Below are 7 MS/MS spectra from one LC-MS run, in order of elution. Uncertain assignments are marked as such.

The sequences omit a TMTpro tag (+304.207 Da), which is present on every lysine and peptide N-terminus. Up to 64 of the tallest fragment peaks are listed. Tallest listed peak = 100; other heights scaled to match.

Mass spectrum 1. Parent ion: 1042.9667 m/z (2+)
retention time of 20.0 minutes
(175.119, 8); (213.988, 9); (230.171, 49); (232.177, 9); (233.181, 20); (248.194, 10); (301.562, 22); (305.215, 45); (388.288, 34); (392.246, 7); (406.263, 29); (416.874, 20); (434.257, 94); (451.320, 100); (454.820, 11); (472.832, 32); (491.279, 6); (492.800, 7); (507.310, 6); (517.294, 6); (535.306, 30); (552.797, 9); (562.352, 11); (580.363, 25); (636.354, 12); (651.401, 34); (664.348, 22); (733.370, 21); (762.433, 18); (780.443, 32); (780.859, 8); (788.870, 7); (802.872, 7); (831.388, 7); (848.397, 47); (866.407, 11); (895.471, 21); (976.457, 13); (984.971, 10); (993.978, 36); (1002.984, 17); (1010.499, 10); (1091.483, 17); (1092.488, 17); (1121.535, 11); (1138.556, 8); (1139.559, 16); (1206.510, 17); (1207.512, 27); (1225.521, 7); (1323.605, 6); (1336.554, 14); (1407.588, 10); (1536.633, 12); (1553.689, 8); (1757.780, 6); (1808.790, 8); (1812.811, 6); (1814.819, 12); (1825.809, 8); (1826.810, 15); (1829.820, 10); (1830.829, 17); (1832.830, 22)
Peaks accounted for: 451.320 (y1), 580.363 (y2), 651.401 (y3), 780.443 (y4), 895.471 (y5), 1010.499 (y6), 1138.556 (y7), 434.257 (b1), 535.306 (b2), 664.348 (b3), 562.352 (y2-18), 762.433 (y4-18), 1121.535 (y7-17), 517.294 (b2-18), 733.370 (b4-98), 848.397 (b5-98), 976.457 (b6-98), 1091.483 (b7-98), 1206.510 (b8-98), 406.263 (a1), 507.310 (a2), 636.354 (a3), 305.215 (cleaved tag), 1092.488 (b7-98 13C), 1139.559 (y7 13C), 1207.512 (b8-98 13C)
Top candidate: ETES[Phospho]DQDDEAEK isolated at M+1 (99%)
Matched intensity: 57%
Bonds covered: 10 of 11
Species: Mus musculus
Neutral mass: 2083.919 Da (M+1 peak)

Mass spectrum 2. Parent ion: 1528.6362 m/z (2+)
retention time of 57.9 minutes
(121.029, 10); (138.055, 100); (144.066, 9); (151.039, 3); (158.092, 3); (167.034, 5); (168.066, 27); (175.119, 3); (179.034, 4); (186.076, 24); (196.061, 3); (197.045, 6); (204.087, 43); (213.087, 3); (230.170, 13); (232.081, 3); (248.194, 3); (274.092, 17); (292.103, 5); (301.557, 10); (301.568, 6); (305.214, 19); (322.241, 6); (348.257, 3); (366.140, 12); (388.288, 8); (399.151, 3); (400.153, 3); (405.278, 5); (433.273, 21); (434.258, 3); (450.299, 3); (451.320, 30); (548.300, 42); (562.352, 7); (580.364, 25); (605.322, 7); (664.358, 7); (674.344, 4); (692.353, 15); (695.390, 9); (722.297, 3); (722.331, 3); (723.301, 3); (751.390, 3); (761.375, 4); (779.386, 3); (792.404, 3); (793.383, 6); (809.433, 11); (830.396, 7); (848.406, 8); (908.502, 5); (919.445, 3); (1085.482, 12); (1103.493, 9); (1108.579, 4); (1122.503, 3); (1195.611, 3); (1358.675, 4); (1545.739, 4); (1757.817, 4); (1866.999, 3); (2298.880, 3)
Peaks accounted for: 451.320 (y1), 580.364 (y2), 695.390 (y3), 809.433 (y4), 908.502 (y5), 1108.579 (y7), 1195.611 (y8), 1358.675 (y9), 830.396 (y12^2), 433.273 (b1), 548.300 (b2), 605.322 (b3), 692.353 (b4), 779.386 (b5), 562.352 (y2-18), 792.404 (y4-17), 674.344 (b4-18), 761.375 (b5-18), 848.406 (b6-98), 919.445 (b7-98), 405.278 (a1), 664.358 (a4), 751.390 (a5), 399.151 (DPDA internal), 305.214 (cleaved tag)
Top candidate: QDGSSS[Phospho]AS[Phospho]DPDADYSAEVNDEK isolated at M+1 (90%); alternatively QDGSS[Phospho]SAS[Phospho]DPDADYSAEVNDEK isolated at M+1 (5%)
Matched intensity: 39%
Bonds covered: 14 of 21
Species: Mus musculus
Neutral mass: 3055.258 Da (M+1 peak)

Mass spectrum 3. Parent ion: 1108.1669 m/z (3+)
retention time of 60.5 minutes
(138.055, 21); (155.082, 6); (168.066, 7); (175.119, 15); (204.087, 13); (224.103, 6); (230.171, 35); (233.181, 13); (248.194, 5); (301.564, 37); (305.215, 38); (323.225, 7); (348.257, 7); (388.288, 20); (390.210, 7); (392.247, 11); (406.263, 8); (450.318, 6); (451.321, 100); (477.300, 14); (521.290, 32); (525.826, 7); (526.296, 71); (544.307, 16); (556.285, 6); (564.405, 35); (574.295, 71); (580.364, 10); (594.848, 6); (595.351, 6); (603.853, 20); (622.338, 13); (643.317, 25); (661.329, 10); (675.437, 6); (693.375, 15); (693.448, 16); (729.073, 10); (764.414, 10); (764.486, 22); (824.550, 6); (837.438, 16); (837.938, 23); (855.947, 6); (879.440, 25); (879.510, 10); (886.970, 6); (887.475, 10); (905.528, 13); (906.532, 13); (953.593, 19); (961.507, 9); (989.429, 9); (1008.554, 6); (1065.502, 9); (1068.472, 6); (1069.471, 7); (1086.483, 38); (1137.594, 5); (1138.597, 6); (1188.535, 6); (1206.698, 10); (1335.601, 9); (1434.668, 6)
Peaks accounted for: 175.119 (y1), 390.210 (y3), 574.295 (y5), 392.247 (b1), 824.550 (b2), 953.593 (b3), 477.300 (b3^2), 525.826 (b4^2), 556.285 (y5-18), 643.317 (y6-98), 989.429 (y10-98), 1086.483 (y11-98), 1206.698 (b6-98), 603.853 (b6-98^2), 305.215 (cleaved tag)
Top candidate: SKEPSS[Phospho]PGTDDVFTPGSSDS[Phospho]PSSQR isolated at M+2 (50%); alternatively SKEPS[Phospho]SPGTDDVFTPGSSDS[Phospho]PSSQR isolated at M+2 (15%); alternatively SKEPSS[Phospho]PGTDDVFTPGSS[Phospho]DSPSSQR isolated at M+2 (10%); alternatively SKEPSS[Phospho]PGTDDVFTPGS[Phospho]SDSPSSQR isolated at M+2 (10%)
Neutral mass: 3321.479 Da (M+2 peak)

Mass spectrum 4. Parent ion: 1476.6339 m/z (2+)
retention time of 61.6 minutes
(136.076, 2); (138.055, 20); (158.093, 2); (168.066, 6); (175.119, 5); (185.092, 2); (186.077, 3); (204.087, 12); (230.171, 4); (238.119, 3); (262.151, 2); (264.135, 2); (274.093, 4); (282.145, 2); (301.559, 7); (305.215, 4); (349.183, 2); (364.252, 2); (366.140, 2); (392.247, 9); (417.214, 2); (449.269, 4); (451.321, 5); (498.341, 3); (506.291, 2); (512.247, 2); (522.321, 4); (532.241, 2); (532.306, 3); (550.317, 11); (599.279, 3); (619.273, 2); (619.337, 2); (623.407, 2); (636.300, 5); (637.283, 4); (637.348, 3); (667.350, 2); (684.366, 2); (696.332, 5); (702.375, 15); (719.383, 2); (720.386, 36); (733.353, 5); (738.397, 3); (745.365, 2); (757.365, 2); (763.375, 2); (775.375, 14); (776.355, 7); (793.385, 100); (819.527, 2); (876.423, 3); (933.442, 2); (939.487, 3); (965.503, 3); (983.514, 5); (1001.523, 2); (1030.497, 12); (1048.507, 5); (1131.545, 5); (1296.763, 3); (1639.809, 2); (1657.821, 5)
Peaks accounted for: 175.119 (y1), 262.151 (y2), 349.183 (y3), 512.247 (y4), 599.279 (y5), 696.332 (y6), 793.385 (y7), 392.247 (b1), 449.269 (b2), 550.317 (b3), 637.348 (b4), 738.397 (b5), 158.093 (y1-17), 775.375 (y7-18), 776.355 (y7-17), 876.423 (y8-98), 933.442 (y9-98), 1030.497 (y10-98), 1131.545 (y11-98), 1657.821 (y17-98), 532.306 (b3-18), 619.337 (b4-18), 720.386 (b5-18), 364.252 (a1), 522.321 (a3), 185.092 (PS internal), 264.135 (PPS-18 internal), 282.145 (PPS internal), 532.241 (PPSYS internal), 619.273 (PPSYSS internal), 136.076 (Imm-Y), 305.215 (cleaved tag)
Top candidate: SGTSTPT[Phospho]T[Phospho]PGSTAITPGT[Phospho]PPSYSSR (60%); alternatively SGTST[Phospho]PTT[Phospho]PGSTAITPGT[Phospho]PPSYSSR (20%); alternatively SGTSTPT[Phospho]T[Phospho]PGSTAIT[Phospho]PGTPPSYSSR (5%); alternatively SGTST[Phospho]PT[Phospho]TPGSTAITPGT[Phospho]PPSYSSR (5%)
Species: Mus musculus
Neutral mass: 2951.253 Da

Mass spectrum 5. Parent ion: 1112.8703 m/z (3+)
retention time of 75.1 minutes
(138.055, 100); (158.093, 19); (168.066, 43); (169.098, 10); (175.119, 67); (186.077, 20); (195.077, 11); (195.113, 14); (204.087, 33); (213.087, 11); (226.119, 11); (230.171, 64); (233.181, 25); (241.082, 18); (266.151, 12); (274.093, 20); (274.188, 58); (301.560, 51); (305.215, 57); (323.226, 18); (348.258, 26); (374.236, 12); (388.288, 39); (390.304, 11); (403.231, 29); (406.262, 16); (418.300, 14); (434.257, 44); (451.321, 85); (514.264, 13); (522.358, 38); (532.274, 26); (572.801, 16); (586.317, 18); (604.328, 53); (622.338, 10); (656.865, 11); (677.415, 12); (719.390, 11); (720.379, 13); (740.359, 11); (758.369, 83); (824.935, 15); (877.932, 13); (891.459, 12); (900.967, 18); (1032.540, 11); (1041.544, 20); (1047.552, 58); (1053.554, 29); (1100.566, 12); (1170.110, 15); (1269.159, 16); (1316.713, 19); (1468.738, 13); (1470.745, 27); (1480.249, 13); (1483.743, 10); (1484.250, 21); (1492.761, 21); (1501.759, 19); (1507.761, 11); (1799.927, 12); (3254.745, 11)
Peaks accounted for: 175.119 (y1), 274.188 (y2), 403.231 (y3), 532.274 (y4), 758.369 (y6), 434.257 (b1), 622.338 (b3), 719.390 (b4), 158.093 (y1-17), 514.264 (y4-18), 740.359 (y6-18), 1316.713 (y9-98), 1799.927 (y13-98), 604.328 (b3-18), 572.801 (b8-98^2), 406.262 (a1), 305.215 (cleaved tag)
Top candidate: ETSPT[Phospho]RGEPVPAWEGKS[Phospho]PEQ[Deamidated]EVR isolated at M+1 (90%)
Matched intensity: 33%
Bonds covered: 8 of 22
Species: Mus musculus
Neutral mass: 3335.589 Da (M+1 peak)

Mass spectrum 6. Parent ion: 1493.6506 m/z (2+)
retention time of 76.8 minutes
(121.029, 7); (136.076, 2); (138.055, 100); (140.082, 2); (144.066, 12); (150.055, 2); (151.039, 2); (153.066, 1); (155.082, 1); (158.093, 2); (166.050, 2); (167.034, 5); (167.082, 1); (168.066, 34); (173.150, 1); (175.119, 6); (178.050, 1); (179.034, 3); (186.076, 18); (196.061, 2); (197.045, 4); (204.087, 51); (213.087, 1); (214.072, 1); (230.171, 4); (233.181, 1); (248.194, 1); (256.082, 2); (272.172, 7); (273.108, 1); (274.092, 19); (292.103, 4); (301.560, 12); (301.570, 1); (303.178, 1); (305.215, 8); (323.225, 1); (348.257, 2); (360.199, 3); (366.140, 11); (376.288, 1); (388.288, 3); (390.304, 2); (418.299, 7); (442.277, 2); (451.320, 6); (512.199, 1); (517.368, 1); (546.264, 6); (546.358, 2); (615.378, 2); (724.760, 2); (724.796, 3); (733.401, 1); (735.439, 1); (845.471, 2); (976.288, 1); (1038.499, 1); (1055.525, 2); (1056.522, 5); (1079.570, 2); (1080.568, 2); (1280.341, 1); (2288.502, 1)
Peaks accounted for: 175.119 (y1), 303.178 (y2), 360.199 (y3), 546.264 (y5), 1055.525 (y10), 418.299 (b1), 546.358 (b2), 158.093 (y1-17), 1038.499 (y10-17), 615.378 (b3-98), 845.471 (b5-98), 1079.570 (b7-98), 390.304 (a1), 305.215 (cleaved tag), 1056.522 (y10 13C), 1080.568 (b7-98 13C)
Top candidate: LQS[Phospho]TEFSPSGSEAGS[Phospho]PGLQNGEGQR isolated at M+2 (40%); alternatively LQSTEFS[Phospho]PSGSEAGS[Phospho]PGLQNGEGQR isolated at M+2 (10%); alternatively LQST[Phospho]EFSPSGSEAGS[Phospho]PGLQNGEGQR isolated at M+2 (10%); alternatively LQS[Phospho]TEFSPSGS[Phospho]EAGSPGLQNGEGQR isolated at M+2 (10%)
Neutral mass: 2985.287 Da (M+2 peak)

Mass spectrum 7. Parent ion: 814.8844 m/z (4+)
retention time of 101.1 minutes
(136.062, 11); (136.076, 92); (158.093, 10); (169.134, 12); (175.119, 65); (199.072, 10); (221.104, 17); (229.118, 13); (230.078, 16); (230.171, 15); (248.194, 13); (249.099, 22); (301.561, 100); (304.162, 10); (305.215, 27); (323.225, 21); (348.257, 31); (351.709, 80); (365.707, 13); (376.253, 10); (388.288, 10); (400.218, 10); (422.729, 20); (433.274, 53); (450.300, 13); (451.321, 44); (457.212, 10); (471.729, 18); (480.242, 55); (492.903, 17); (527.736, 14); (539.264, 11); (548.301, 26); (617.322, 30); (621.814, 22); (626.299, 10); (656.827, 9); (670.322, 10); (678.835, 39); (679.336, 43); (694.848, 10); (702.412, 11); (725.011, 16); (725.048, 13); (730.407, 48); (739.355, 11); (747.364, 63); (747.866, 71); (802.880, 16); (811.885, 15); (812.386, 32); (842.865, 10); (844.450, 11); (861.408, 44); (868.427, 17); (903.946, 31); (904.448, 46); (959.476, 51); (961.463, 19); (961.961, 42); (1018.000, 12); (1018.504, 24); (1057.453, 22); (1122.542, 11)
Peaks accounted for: 175.119 (y1), 304.162 (y2), 861.408 (y9), 621.814 (y13^2), 678.835 (y14^2), 747.364 (y15^2), 811.885 (y16^2), 868.427 (y17^2), 903.946 (y18^2), 961.463 (y19^2), 1018.000 (y20^2), 433.274 (b1), 548.301 (b2), 1057.453 (b6), 158.093 (y1-17), 670.322 (y14-17^2), 802.880 (y16-18^2), 617.322 (b3-98), 730.407 (b4-98), 844.450 (b5-98), 959.476 (b6-98), 1122.542 (b7-98), 229.118 (LD internal), 230.078 (ND internal), 136.076 (Imm-Y), 305.215 (cleaved tag), 679.336 (y14^2 13C), 747.866 (y15^2 13C), 812.386 (y16^2 13C), 904.448 (y18^2 13C), 961.961 (y19^2 13C), 1018.504 (y20^2 13C)
Top candidate: QDS[Phospho]LNDYLDAIEHNGPARPGAASSSER isolated at M+2 (99%)
Matched intensity: 61%
Bonds covered: 14 of 26
Species: Mus musculus
Neutral mass: 3255.508 Da (M+2 peak)

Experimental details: In terms of species, the sample is from Mus musculus. Experimental condition: material: brain. Proteins were proteolysed with trypsin. Mass spectrometer: Q Exactive HF. Fragmentation method: HCD.